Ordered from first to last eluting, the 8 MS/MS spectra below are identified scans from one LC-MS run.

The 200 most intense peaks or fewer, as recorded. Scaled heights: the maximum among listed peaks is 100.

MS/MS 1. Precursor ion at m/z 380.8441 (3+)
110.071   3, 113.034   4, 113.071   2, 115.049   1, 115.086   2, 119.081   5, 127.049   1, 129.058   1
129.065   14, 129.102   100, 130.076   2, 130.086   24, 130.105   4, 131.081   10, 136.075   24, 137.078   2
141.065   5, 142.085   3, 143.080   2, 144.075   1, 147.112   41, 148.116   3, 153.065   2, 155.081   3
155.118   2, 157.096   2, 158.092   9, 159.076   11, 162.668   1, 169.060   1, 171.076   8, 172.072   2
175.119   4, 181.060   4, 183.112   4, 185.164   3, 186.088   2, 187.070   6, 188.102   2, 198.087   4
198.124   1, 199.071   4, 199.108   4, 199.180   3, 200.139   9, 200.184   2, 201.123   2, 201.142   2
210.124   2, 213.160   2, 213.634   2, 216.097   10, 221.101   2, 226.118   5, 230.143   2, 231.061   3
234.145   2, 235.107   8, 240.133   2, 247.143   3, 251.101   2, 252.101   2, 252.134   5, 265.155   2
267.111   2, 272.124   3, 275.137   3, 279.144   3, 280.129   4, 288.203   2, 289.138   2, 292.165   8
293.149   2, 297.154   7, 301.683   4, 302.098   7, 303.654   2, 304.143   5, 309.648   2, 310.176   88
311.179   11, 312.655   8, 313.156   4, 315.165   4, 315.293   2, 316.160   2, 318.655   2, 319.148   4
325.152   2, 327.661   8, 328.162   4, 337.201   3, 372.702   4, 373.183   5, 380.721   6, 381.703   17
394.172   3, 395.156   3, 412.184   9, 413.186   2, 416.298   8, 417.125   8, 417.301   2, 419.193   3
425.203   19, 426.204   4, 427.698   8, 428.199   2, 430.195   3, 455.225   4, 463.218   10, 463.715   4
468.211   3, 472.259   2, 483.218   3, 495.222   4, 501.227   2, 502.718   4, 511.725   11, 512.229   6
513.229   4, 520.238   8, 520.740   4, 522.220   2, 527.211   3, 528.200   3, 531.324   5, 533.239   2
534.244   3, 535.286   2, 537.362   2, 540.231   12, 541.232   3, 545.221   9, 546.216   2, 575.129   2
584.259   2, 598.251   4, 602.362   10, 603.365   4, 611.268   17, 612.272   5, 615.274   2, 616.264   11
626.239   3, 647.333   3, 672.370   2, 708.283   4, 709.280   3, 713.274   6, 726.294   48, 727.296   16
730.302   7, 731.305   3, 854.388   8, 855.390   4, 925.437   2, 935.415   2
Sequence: TNAKDADDYK
Posterior probability: 0.99
Calculated monoisotopic mass: 1139.5095 Da
Fragment annotation:
147.112 → y1
310.176 → y2
425.203 → y3
540.231 → y4
611.268 → y5
726.294 → y6
854.388 → y7
427.698 → y7²⁺
463.218 → y8²⁺
520.238 → y9²⁺
216.097 → b2
129.102 → y1-H2O
130.086 → y1-NH3
292.165 → y2-H2O
293.149 → y2-NH3
522.220 → y4-H2O
708.283 → y6-H2O
511.725 → y9-NH3²⁺
198.087 → b2-H2O
199.071 → b2-NH3
188.102 → a2
158.092 → internal-NA-CO
159.076 → internal-DA-CO
186.088 → internal-NA
187.070 → internal-DA
200.139 → internal-AK
231.061 → internal-DD
302.098 → internal-DAD
315.165 → internal-AKD
417.125 → internal-DADD
430.195 → internal-KDAD
136.075 → Imm-Y
130.105 → y1-H2O isotope
137.078 → Imm-Y isotope
148.116 → y1 isotope
201.142 → internal-AK isotope
311.179 → y2 isotope
426.204 → y3 isotope
428.199 → y7²⁺ isotope
463.715 → y8²⁺ isotope
512.229 → y9-NH3²⁺ isotope
520.740 → y9²⁺ isotope
541.232 → y4 isotope
612.272 → y5 isotope
727.296 → y6 isotope
855.390 → y7 isotope

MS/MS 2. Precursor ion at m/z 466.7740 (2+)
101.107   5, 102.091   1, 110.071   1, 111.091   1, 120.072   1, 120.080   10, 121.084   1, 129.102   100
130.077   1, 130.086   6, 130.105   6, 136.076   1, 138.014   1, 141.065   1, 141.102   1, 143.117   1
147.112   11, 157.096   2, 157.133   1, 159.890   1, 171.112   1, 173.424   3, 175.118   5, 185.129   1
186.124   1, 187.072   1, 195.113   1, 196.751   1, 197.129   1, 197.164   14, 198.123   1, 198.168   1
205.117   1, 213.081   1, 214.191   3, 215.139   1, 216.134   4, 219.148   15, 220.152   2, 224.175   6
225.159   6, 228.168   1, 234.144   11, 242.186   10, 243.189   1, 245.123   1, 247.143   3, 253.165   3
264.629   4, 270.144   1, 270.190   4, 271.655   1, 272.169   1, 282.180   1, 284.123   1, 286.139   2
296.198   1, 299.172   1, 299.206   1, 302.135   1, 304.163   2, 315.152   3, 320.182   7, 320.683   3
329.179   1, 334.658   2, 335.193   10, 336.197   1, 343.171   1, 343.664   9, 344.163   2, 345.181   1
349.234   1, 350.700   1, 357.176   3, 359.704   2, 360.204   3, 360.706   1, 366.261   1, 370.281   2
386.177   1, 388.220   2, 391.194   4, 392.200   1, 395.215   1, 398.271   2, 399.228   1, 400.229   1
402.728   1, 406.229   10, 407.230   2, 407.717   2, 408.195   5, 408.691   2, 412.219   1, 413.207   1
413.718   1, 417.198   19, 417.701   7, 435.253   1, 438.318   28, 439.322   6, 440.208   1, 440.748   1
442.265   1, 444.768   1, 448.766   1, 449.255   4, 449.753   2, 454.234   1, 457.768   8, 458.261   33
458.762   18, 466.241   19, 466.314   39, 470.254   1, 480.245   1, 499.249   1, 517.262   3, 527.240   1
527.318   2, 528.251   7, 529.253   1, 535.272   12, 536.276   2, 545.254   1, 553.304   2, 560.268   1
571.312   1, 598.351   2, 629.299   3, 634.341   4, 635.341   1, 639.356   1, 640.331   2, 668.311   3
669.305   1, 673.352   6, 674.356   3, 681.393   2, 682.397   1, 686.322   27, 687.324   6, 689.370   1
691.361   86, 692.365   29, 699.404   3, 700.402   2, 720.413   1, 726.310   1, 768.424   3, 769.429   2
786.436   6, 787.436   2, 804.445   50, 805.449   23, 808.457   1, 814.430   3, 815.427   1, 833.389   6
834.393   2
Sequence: KLGVEATSK
Posterior probability: 0.99
Calculated monoisotopic mass: 931.5338 Da
Fragment annotation:
147.112 → y1
234.144 → y2
335.193 → y3
406.229 → y4
535.272 → y5
634.341 → y6
691.361 → y7
804.445 → y8
402.728 → y8²⁺
242.186 → b2
299.206 → b3
527.318 → b5
598.351 → b6
699.404 → b7
786.436 → b8
129.102 → y1-H2O
130.086 → y1-NH3
216.134 → y2-H2O
388.220 → y4-H2O
517.262 → y5-H2O
673.352 → y7-H2O
224.175 → b2-H2O
225.159 → b2-NH3
282.180 → b3-NH3
681.393 → b7-H2O
768.424 → b8-H2O
101.107 → a1
214.191 → a2
457.768 → precursor-H2O²⁺
458.261 → precursor-NH3²⁺
143.117 → internal-LG-CO
157.096 → internal-GV
171.112 → internal-LG
284.123 → internal-EAT-H2O
286.139 → internal-GVE
302.135 → internal-EAT
357.176 → internal-GVEA
130.105 → y1-H2O isotope
243.189 → b2 isotope
336.197 → y3 isotope
407.230 → y4 isotope
458.762 → precursor-NH3²⁺ isotope
536.276 → y5 isotope
635.341 → y6 isotope
674.356 → y7-H2O isotope
682.397 → b7-H2O isotope
692.365 → y7 isotope
700.402 → b7 isotope
769.429 → b8-H2O isotope
787.436 → b8 isotope
805.449 → y8 isotope

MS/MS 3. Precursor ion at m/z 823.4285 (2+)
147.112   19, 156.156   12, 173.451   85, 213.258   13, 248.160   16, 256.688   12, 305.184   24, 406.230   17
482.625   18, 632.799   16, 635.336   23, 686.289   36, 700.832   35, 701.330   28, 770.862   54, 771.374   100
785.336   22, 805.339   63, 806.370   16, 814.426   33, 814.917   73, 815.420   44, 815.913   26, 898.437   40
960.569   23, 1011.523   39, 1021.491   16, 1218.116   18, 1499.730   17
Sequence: NRDGQDVIITQTGTK
Posterior probability: 0.99
Calculated monoisotopic mass: 1644.8431 Da
Fragment annotation:
147.112 → y1
248.160 → y2
305.184 → y3
406.230 → y4
635.336 → y6
960.569 → y9
686.289 → b6
898.437 → b8
1011.523 → b9
1499.730 → b14
814.426 → precursor-H2O²⁺
814.917 → precursor-NH3²⁺
815.420 → precursor-NH3²⁺ isotope

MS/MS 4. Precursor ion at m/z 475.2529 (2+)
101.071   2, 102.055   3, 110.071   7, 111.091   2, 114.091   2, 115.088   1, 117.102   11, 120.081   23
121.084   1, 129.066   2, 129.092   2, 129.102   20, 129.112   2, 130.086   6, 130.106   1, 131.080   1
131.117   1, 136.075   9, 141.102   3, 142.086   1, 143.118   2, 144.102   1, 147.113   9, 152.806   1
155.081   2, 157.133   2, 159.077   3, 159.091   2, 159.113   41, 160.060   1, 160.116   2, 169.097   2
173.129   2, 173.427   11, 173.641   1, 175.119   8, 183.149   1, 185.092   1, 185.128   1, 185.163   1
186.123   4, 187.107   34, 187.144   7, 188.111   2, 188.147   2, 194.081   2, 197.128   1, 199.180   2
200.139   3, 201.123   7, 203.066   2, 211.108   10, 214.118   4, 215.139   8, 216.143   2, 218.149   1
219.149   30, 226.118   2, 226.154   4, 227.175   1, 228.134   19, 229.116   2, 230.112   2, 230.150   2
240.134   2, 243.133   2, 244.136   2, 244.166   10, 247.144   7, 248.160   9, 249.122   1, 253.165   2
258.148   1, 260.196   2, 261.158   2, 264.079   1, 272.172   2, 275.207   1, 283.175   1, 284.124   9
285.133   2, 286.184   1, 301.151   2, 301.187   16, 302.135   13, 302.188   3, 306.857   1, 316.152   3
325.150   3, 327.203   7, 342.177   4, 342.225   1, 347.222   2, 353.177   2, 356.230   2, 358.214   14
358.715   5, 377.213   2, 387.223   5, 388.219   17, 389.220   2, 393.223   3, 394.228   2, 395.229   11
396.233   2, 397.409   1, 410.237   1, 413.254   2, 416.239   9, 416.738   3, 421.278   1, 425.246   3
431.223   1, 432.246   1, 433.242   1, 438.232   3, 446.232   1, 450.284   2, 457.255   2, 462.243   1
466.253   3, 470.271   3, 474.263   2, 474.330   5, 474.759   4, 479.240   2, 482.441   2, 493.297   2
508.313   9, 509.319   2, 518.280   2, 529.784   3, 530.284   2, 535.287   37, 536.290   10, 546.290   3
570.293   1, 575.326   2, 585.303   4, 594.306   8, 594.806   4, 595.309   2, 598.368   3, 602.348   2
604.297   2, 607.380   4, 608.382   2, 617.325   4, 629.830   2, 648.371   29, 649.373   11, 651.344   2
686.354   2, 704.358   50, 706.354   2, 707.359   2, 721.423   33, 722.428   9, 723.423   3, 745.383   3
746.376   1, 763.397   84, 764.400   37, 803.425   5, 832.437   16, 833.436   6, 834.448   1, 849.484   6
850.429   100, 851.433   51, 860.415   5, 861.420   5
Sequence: VSDIFSGPK
Posterior probability: 0.99
Calculated monoisotopic mass: 948.4916 Da
Fragment annotation:
147.113 → y1
244.166 → y2
301.187 → y3
388.219 → y4
535.287 → y5
648.371 → y6
763.397 → y7
850.429 → y8
187.107 → b2
302.135 → b3
129.102 → y1-H2O
130.086 → y1-NH3
226.154 → y2-H2O
283.175 → y3-H2O
745.383 → y7-H2O
746.376 → y7-NH3
169.097 → b2-H2O
284.124 → b3-H2O
159.113 → a2
155.081 → internal-GP
201.123 → internal-DI-CO
203.066 → internal-SD
229.116 → internal-DI
261.158 → internal-IF
316.152 → internal-SDI
120.081 → Imm-F
121.084 → Imm-F isotope
130.106 → y1-H2O isotope
160.116 → a2 isotope
188.111 → b2 isotope
302.188 → y3 isotope
389.220 → y4 isotope
536.290 → y5 isotope
649.373 → y6 isotope
764.400 → y7 isotope
851.433 → y8 isotope
Likely also present: VQNVLFTK, charge 2, m/z 474.78; its peaks: b2 228.134, y2 248.160, b3 342.177, y3 395.229, y4 508.313, y5 607.380, y6 721.423, y7 849.484

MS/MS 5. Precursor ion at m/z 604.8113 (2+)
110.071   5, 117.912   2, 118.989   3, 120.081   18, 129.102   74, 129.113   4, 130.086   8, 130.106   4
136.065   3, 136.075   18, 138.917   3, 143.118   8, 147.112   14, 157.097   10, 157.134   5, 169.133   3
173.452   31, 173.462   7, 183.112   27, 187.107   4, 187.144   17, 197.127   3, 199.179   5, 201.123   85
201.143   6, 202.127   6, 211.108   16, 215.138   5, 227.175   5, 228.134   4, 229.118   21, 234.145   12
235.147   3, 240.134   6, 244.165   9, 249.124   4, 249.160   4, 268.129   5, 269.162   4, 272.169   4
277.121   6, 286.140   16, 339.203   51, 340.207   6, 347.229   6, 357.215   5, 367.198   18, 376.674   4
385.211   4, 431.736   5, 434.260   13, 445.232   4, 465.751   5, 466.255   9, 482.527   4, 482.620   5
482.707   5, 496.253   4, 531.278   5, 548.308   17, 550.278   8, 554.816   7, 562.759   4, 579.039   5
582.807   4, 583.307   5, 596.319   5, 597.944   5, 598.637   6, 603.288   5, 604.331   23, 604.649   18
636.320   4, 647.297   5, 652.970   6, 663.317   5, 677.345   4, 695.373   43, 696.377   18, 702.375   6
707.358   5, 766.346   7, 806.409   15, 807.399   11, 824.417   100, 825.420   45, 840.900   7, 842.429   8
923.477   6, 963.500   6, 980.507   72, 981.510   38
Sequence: EVGVEFNSLSK
Posterior probability: 0.99
Calculated monoisotopic mass: 1207.6085 Da
Fragment annotation:
147.112 → y1
234.145 → y2
347.229 → y3
434.260 → y4
548.308 → y5
695.373 → y6
824.417 → y7
923.477 → y8
980.507 → y9
229.118 → b2
286.140 → b3
385.211 → b4
129.102 → y1-H2O
130.086 → y1-NH3
531.278 → y5-NH3
806.409 → y7-H2O
211.108 → b2-H2O
268.129 → b3-H2O
367.198 → b4-H2O
201.123 → a2
357.215 → a4
157.097 → internal-VG
120.081 → Imm-F
130.106 → y1-H2O isotope
202.127 → a2 isotope
235.147 → y2 isotope
696.377 → y6 isotope
825.420 → y7 isotope
981.510 → y9 isotope

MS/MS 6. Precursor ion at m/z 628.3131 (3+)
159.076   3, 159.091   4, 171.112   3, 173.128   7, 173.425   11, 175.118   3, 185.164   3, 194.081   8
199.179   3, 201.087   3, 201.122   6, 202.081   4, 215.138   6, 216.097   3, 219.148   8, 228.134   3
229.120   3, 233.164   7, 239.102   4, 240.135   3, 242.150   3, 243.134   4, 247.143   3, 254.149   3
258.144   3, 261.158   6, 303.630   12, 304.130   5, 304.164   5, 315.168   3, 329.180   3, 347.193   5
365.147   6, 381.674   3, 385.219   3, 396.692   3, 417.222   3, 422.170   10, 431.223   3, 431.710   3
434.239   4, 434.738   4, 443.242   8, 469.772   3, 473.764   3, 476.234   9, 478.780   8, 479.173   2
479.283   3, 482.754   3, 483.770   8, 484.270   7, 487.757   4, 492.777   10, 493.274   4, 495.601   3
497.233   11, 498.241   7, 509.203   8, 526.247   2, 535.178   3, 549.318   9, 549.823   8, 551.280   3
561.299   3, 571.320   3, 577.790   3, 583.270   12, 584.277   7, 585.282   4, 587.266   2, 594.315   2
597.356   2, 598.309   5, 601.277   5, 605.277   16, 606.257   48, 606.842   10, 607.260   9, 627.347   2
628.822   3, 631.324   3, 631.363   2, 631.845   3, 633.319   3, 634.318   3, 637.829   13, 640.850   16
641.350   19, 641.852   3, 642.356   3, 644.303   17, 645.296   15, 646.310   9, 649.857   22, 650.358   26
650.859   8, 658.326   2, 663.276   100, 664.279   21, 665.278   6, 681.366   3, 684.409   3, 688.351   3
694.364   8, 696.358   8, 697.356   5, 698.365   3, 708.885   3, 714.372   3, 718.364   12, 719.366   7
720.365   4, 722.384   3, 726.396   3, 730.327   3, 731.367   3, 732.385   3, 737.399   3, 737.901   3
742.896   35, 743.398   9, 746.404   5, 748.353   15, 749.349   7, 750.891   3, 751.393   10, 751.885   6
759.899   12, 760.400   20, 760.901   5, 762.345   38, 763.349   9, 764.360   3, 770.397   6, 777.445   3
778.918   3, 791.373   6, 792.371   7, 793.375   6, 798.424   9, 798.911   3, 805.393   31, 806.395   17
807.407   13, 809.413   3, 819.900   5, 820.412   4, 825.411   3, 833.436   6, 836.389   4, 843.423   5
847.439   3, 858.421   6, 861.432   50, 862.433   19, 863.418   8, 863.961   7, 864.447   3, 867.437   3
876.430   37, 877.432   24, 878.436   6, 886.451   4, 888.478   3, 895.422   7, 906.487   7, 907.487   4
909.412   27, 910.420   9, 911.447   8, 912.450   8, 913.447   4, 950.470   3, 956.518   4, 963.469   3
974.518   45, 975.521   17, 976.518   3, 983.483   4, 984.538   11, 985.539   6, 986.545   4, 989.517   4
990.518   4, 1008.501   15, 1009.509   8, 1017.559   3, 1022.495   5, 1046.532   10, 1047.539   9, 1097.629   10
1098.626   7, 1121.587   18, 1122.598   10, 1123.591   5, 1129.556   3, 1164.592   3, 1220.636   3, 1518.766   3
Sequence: IDDKEFIIFVGPSGC[+58.0055]GK
Posterior probability: 0.90
Fragment annotation:
365.147 → y3
422.170 → y4
509.203 → y5
606.257 → y6
303.630 → y6²⁺
663.276 → y7
762.345 → y8
381.674 → y8²⁺
909.412 → y9
1022.495 → y10
770.397 → y14²⁺
229.120 → b2
601.277 → b5
748.353 → b6
861.432 → b7
431.223 → b7²⁺
974.518 → b8
487.757 → b8²⁺
1121.587 → b9
561.299 → b9²⁺
1518.766 → b14
759.899 → b14²⁺
633.319 → y12-NH3²⁺
876.430 → y16-H2O²⁺
583.270 → b5-H2O
843.423 → b7-H2O
956.518 → b8-H2O
722.384 → b13-H2O²⁺
750.891 → b14-H2O²⁺
201.122 → a2
833.436 → a7
219.148 → internal-FV-CO
233.164 → internal-FI-CO
240.135 → internal-KE-H2O
247.143 → internal-FV
254.149 → internal-VGP
258.144 → internal-KE
261.158 → internal-FI
304.164 → internal-FVG
304.130 → y6²⁺ isotope
584.277 → b5-H2O isotope
585.282 → b5-H2O 2nd isotope
607.260 → y6 isotope
664.279 → y7 isotope
665.278 → y7 2nd isotope
760.400 → b14²⁺ isotope
760.901 → b14²⁺ 2nd isotope
763.349 → y8 isotope
862.433 → b7 isotope
910.420 → y9 isotope
975.521 → b8 isotope
976.518 → b8 2nd isotope
1122.598 → b9 isotope

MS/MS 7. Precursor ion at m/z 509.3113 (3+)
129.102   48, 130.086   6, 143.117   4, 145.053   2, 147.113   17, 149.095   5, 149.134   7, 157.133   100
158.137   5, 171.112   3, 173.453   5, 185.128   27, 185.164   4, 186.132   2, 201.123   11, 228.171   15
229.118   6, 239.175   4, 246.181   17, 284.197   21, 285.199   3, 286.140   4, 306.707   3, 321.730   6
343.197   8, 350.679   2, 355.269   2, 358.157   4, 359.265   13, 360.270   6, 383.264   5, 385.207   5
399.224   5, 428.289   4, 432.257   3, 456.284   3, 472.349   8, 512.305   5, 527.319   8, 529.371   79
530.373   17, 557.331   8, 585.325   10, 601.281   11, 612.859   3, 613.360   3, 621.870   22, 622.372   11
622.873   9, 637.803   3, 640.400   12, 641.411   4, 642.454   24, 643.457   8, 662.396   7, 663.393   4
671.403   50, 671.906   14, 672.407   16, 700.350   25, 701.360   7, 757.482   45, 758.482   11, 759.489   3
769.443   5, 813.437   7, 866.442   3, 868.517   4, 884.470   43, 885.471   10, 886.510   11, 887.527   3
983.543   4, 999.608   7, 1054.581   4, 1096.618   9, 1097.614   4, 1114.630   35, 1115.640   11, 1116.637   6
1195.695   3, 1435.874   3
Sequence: AIVKDLEDLGLLVK
Posterior probability: 0.99
Calculated monoisotopic mass: 1524.9127 Da
Fragment annotation:
147.113 → y1
246.181 → y2
359.265 → y3
472.349 → y4
529.371 → y5
642.454 → y6
321.730 → y6²⁺
757.482 → y7
999.608 → y9
1114.630 → y10
621.870 → y11²⁺
671.403 → y12²⁺
185.128 → b2
284.197 → b3
527.319 → b5
640.400 → b6
769.443 → b7
884.470 → b8
1054.581 → b10
129.102 → y1-H2O
130.086 → y1-NH3
228.171 → y2-H2O
868.517 → y8-H2O
1096.618 → y10-H2O
612.859 → y11-H2O²⁺
613.360 → y11-NH3²⁺
662.396 → y12-H2O²⁺
157.133 → a2
143.117 → internal-LG-CO
171.112 → internal-LG
201.123 → internal-DL-CO
229.118 → internal-DL
286.140 → internal-DLG
343.197 → internal-VKD
383.264 → internal-GLLV
399.224 → internal-DLGL
456.284 → internal-IVKD
158.137 → a2 isotope
186.132 → b2 isotope
285.199 → b3 isotope
360.270 → y3 isotope
530.373 → y5 isotope
622.372 → y11²⁺ isotope
622.873 → y11²⁺ 2nd isotope
643.457 → y6 isotope
671.906 → y12²⁺ isotope
672.407 → y12²⁺ 2nd isotope
758.482 → y7 isotope
759.489 → y7 2nd isotope
885.471 → b8 isotope
1097.614 → y10-H2O isotope
1115.640 → y10 isotope
1116.637 → y10 2nd isotope

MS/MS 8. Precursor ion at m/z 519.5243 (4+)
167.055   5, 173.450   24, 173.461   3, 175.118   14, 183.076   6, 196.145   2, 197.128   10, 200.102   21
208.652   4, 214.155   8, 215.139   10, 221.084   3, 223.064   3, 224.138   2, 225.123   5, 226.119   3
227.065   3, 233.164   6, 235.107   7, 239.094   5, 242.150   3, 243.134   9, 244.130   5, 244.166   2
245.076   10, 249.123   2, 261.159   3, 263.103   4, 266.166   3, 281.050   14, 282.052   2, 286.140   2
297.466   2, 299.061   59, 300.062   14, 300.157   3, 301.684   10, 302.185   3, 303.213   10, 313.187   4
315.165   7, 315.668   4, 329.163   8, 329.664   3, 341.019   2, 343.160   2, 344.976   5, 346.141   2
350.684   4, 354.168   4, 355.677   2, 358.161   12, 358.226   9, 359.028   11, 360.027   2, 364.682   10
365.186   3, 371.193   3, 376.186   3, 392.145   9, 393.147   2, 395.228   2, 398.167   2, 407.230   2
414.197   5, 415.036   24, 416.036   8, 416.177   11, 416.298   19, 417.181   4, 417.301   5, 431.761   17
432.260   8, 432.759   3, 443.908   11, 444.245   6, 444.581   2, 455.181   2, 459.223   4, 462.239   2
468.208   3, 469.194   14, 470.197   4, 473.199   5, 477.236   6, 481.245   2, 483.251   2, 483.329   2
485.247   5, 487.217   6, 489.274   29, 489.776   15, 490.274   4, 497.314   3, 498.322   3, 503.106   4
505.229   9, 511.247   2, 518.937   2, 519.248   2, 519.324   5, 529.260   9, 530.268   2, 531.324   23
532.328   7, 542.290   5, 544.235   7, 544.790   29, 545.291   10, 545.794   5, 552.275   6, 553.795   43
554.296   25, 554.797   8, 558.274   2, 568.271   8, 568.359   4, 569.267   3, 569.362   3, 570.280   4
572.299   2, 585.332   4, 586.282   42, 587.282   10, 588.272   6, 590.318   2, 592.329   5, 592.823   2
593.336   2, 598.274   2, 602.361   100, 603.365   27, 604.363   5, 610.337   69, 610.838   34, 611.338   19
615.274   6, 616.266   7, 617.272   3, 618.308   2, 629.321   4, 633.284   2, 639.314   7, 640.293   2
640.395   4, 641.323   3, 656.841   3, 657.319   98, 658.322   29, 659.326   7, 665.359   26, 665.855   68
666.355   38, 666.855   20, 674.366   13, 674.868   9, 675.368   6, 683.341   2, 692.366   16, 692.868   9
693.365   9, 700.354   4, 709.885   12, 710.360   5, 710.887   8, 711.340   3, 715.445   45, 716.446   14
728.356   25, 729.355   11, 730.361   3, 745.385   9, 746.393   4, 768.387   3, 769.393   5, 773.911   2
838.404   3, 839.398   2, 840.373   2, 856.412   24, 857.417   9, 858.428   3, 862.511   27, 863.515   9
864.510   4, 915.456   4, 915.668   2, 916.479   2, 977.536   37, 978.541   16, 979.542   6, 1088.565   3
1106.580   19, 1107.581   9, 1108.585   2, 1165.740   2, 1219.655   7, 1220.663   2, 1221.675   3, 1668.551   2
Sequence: DKGDLGAAQLEDFIADIKR
Posterior probability: 0.99
Calculated monoisotopic mass: 2074.0695 Da
Fragment annotation:
175.118 → y1
303.213 → y2
416.298 → y3
208.652 → y3²⁺
531.324 → y4
266.166 → y4²⁺
602.361 → y5
301.684 → y5²⁺
715.445 → y6
358.226 → y6²⁺
862.511 → y7
431.761 → y7²⁺
977.536 → y8
489.274 → y8²⁺
1106.580 → y9
553.795 → y9²⁺
1219.655 → y10
610.337 → y10²⁺
407.230 → y10³⁺
674.366 → y11²⁺
709.885 → y12²⁺
773.911 → y14²⁺
916.479 → y17²⁺
244.130 → b2
416.177 → b4
529.260 → b5
586.282 → b6
657.319 → b7
329.163 → b7²⁺
728.356 → b8
364.682 → b8²⁺
856.412 → b9
585.332 → y5-NH3
1088.565 → y9-H2O
544.790 → y9-H2O²⁺
665.359 → y11-H2O²⁺
665.855 → y11-NH3²⁺
226.119 → b2-H2O
398.167 → b4-H2O
511.247 → b5-H2O
568.271 → b6-H2O
639.314 → b7-H2O
640.293 → b7-NH3
355.677 → b8-H2O²⁺
838.404 → b9-H2O
629.321 → a7
692.366 → precursor³⁺
200.102 → internal-AQ
214.155 → internal-QL-CO
215.139 → internal-LE-CO
225.123 → internal-LE-H2O
227.065 → internal-ED-H2O
233.164 → internal-FI-CO
235.107 → internal-DF-CO
242.150 → internal-QL
243.134 → internal-LE
245.076 → internal-ED
261.159 → internal-FI
263.103 → internal-DF
286.140 → internal-GDL
300.157 → internal-IAD
313.187 → internal-AQL
343.160 → internal-GDLG
358.161 → internal-LED
371.193 → internal-QLE
376.186 → internal-DFI
392.145 → internal-EDF
505.229 → internal-LEDF
302.185 → y5²⁺ isotope
329.664 → b7²⁺ isotope
365.186 → b8²⁺ isotope
393.147 → internal-EDF isotope
417.181 → b4 isotope
417.301 → y3 isotope
432.260 → y7²⁺ isotope
432.759 → y7²⁺ 2nd isotope
489.776 → y8²⁺ isotope
490.274 → y8²⁺ 2nd isotope
530.268 → b5 isotope
532.328 → y4 isotope
545.291 → y9-H2O²⁺ isotope
545.794 → y9-H2O²⁺ 2nd isotope
554.296 → y9²⁺ isotope
554.797 → y9²⁺ 2nd isotope
587.282 → b6 isotope
603.365 → y5 isotope
604.363 → y5 2nd isotope
610.838 → y10²⁺ isotope
611.338 → y10²⁺ 2nd isotope
658.322 → b7 isotope
659.326 → b7 2nd isotope
666.355 → y11-NH3²⁺ isotope
666.855 → y11-NH3²⁺ 2nd isotope
674.868 → y11²⁺ isotope
675.368 → y11²⁺ 2nd isotope
716.446 → y6 isotope
729.355 → b8 isotope
730.361 → b8 2nd isotope
857.417 → b9 isotope
863.515 → y7 isotope
864.510 → y7 2nd isotope
978.541 → y8 isotope
979.542 → y8 2nd isotope
1107.581 → y9 isotope
1108.585 → y9 2nd isotope
1220.663 → y10 isotope

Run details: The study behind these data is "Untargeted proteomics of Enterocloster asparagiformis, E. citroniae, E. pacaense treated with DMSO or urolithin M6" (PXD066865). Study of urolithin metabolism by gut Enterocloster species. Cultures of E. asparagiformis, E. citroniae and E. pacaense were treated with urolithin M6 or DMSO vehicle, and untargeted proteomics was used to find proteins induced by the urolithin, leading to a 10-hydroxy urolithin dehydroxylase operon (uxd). Experimental condition: material: cell lysate; treatment: vehicle (DMSO); time: 4 h. Digest: trypsin. Acquired on Orbitrap Fusion.